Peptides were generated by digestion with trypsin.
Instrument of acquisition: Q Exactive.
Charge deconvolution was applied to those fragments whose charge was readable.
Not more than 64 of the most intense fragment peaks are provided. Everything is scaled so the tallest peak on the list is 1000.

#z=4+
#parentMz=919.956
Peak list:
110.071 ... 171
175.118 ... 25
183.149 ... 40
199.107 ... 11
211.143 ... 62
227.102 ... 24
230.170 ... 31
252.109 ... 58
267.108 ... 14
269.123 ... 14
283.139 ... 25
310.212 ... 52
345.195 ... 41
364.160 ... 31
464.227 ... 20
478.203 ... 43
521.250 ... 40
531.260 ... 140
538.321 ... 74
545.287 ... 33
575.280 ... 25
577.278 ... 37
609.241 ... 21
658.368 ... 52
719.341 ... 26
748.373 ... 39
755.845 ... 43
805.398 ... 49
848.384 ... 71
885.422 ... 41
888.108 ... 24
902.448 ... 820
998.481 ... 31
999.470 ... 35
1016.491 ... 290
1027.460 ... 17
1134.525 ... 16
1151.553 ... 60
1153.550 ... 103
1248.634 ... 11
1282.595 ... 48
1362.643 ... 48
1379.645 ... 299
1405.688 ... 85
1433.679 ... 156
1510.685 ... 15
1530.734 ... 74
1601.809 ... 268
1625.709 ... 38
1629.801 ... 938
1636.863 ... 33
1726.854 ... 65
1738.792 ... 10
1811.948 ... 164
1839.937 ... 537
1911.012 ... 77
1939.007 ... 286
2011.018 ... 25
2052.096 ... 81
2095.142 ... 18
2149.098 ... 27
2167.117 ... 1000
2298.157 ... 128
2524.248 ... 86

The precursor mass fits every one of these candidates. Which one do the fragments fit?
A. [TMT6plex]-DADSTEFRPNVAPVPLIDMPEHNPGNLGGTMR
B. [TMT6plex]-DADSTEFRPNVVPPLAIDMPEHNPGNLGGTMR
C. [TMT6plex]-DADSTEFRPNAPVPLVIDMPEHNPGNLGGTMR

The answer is C.

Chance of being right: 0.99
Ion assignments: 175.118: y1, 464.227: y4, 521.250: y5, 748.373: y7, 805.398: y8, 902.448: y9, 1016.491: y10, 1153.550: y11, 577.278: y11 2+, 1282.595: y12, 1379.645: y13, 1510.685: y14, 755.845: y14 2+, 1625.709: y15, 1738.792: y16, 345.195: b1, 531.260: b3, 719.341: b5, 848.384: b6, 1151.553: b8, 1362.643: b10, 1433.679: b11, 1530.734: b12, 1629.801: b13, 1726.854: b14, 1839.937: b15, 1939.007: b16, 2052.096: b17, 2167.117: b18, 2298.157: b19, 2524.248: b21, 885.422: y9-NH3, 998.481: y10-H2O, 999.470: y10-NH3, 1134.525: b8-NH3, 2149.098: b18-H2O, 1405.688: a11, 1601.809: a13, 1811.948: a15, 1911.012: a16, 183.149: int. PL-CO, 199.107: int. PE-CO, 211.143: int. PL, 227.102: int. PE, 252.109: int. HN, 267.108: int. EH, 269.123: int. NPG, 283.139: int. PNA, 310.212: int. VPL, 364.160: int. PEH, 478.203: int. PEHN, 538.321: int. PLVID, 110.071: immonium H, 230.170: whole tag